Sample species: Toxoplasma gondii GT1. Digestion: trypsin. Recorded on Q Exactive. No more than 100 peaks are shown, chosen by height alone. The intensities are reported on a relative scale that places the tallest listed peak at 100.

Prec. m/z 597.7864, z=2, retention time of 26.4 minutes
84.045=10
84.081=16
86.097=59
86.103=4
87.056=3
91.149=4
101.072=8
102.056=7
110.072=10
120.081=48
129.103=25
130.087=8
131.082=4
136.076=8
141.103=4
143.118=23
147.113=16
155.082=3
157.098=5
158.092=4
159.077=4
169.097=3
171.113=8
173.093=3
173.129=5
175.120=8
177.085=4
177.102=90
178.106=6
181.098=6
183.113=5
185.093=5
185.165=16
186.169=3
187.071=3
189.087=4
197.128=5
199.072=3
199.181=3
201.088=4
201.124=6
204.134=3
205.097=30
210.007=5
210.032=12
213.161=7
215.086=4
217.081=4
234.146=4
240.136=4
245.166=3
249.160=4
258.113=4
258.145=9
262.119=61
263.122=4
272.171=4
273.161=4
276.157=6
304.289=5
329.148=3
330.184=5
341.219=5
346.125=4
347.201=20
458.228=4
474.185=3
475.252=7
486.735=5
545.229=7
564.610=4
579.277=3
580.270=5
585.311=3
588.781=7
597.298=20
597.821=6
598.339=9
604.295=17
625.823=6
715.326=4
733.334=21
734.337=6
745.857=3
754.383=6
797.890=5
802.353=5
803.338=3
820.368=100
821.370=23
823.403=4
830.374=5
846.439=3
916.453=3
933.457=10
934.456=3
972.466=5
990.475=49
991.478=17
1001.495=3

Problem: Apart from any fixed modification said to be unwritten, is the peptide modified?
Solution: No, none.

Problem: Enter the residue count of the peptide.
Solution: Residues: 11.

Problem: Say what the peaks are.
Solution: 147.113 [y(1)], 276.157 [y(2)], 475.252 [y(4)], 604.295 [y(5)], 733.334 [y(6)], 820.368 [y(7)], 933.457 [y(8)], 990.475 [y(9)], 205.097 [b(2)], 262.119 [b(3)], 129.103 [y(1)-H2O], 130.087 [y(1)-NH3], 258.145 [y(2)-H2O], 458.228 [y(4)-NH3], 715.326 [y(6)-H2O], 802.353 [y(7)-H2O], 803.338 [y(7)-NH3], 972.466 [y(9)-H2O], 486.735 [y(9)-H2O++], 830.374 [b(8)-H2O], 177.102 [a(2)], 588.781 [parent-H2O++], 143.118 [int. GL-CO], 171.113 [int. GL], 173.093 [int. AE-CO], 173.129 [int. LS-CO], 183.113 [int. LS-H2O], 189.087 [int. SE-CO], 199.072 [int. SE-H2O], 201.088 [int. AE], 201.124 [int. LS], 217.081 [int. SE], 329.148 [int. EQA], 346.125 [int. SEE], 474.185 [int. SEEQ], 84.045 [immonium E-H2O], 84.081 [immonium K-NH3], 86.097 [immonium L/I], 101.072 [immonium Q], 102.056 [immonium E], 120.081 [immonium F], 178.106 [a(2) 13C], 263.122 [b(3) 13C], 734.337 [y(6) 13C], 821.370 [y(7) 13C], 934.456 [y(8) 13C], 991.478 [y(9) 13C]

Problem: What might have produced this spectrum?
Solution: GFGLSEEQAEK
Confidence: very strong, 99%

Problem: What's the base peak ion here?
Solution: That peak, m/z 820.368, is y(7): the last 7 residues (SEEQAEK), charge 1+.

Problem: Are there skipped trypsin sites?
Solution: No.

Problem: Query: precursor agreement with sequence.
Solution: The computed m/z is 597.7855; the error is therefore +1.5 ppm.

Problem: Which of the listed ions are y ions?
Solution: y1, y2, y4, y5, y6, y7, y8 and y9.